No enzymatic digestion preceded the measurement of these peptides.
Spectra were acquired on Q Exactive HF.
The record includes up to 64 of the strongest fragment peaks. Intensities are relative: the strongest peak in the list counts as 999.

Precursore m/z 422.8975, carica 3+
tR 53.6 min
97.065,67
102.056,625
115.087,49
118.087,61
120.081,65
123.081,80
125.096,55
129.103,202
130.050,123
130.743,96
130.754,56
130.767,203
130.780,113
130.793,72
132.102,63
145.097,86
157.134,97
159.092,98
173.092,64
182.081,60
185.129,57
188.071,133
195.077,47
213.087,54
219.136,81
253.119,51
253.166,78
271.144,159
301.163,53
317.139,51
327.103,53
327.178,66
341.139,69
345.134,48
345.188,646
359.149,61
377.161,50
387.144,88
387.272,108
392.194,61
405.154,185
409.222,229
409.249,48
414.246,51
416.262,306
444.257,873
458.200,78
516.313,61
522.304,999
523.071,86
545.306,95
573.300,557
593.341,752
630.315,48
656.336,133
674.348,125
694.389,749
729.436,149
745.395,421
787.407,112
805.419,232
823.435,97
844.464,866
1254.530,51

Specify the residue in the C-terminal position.
Y, tyrosine.

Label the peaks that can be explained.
{"y(1) +Y": 182.08, "y(2) +A": 253.12, "y(3) +R": 409.22, "y(4) +L": 522.30, "y(5) +A": 593.34, "y(6) +T": 694.39, "y(7) +E": 823.44, "b(3) +RTS": 345.19, "b(4) +V": 444.26, "b(5) +E": 573.30, "b(6) +T": 674.35, "y(3)-NH3": 392.19, "y(7)-H2O": 805.42, "b(3)-H2O": 327.18, "b(6)-H2O": 656.34, "a(4)": 416.26, "a(5)": 545.31, "internal TA-CO": 145.10, "internal AL-CO": 157.13, "internal TA": 173.09, "internal AL": 185.13, "imm(E)": 102.06}

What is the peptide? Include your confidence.
1. RTSVETALRAY, probability 0.99

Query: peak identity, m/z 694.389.
The signal at m/z 694.389 corresponds to y(6), namely the last 6 residues (TALRAY), charge 1+.